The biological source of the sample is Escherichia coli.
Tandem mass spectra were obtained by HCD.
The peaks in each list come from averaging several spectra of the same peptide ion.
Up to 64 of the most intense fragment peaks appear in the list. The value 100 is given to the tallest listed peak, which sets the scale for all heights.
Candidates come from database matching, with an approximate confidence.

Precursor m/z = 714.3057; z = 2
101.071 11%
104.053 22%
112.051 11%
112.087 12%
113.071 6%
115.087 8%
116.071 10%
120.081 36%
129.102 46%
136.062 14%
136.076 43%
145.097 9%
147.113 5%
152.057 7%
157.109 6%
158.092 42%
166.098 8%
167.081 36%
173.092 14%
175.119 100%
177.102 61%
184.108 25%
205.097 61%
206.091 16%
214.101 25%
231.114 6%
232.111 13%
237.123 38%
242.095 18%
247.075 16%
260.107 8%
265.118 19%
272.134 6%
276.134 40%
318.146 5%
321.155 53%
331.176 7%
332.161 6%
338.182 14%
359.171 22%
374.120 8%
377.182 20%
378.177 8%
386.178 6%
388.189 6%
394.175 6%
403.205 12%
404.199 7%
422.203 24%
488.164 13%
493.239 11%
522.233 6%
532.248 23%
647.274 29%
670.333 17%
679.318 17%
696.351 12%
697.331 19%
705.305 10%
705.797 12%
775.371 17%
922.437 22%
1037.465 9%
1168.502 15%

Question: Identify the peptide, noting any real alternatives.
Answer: QMMDFKDENNR - 99%

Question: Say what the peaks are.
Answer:
175.119,y1
403.205,y3
532.248,y4
647.274,y5
775.371,y6
388.189,y6^2
922.437,y7
1037.465,y8
1168.502,y9
260.107,b2
157.109,y1-H2O
158.092,y1-NH3
272.134,y2-NH3
386.178,y3-NH3
242.095,b2-H2O
374.120,b3-NH3
488.164,b4-H2O
101.071,a1
232.111,a2
705.305,precursor-H2O^2
705.797,precursor-NH3^2
522.233,internal MDFK
104.053,M immonium
112.087,R-NH3 immonium
120.081,F immonium

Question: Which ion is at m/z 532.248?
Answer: The m/z 532.248 peak is y4, meaning the last 4 residues (ENNR), charge 1+.